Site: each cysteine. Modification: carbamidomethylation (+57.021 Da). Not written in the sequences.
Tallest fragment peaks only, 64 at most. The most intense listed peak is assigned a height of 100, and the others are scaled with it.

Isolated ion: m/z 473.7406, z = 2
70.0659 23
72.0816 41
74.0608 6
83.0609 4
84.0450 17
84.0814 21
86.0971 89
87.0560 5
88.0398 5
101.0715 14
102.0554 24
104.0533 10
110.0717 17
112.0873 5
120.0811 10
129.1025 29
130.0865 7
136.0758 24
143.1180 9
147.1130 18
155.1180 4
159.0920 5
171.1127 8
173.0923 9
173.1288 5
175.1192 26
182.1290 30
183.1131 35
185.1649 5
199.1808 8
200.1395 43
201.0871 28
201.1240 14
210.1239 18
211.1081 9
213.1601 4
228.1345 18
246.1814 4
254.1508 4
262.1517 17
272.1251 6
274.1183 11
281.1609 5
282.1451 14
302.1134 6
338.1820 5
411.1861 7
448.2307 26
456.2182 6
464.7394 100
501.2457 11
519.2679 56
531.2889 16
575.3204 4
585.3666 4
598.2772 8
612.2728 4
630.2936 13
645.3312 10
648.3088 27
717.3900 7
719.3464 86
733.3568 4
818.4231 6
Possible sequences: {"QVAEAWSR": "99%"}
Modifications: none | Elemental formula: C41H63N13O13 | Precursor error: -0.2 ppm | Intensity explained: 58% | Cleavages seen: 7 of 7
Annotation:
175.1192 y1
262.1517 y2
448.2307 y3
519.2679 y4
648.3088 y5
719.3464 y6
818.4231 y7
228.1345 b2
630.2936 y5-H2O
210.1239 b2-H2O
211.1081 b2-NH3
281.1609 b3-H2O
282.1451 b3-NH3
411.1861 b4-NH3
101.0715 a1
200.1395 a2
464.7394 prec-H2O^2+
143.1180 VA-CO internal
171.1127 VA internal
173.0923 AE-CO internal
201.0871 AE internal
272.1251 AEA internal
274.1183 WS internal
72.0816 imm. V
84.0450 imm. E-H2O
102.0554 imm. E
112.0873 imm. R-NH3
159.0920 imm. W

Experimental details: Origin (species): Homo sapiens. The peptide ions were fragmented by HCD.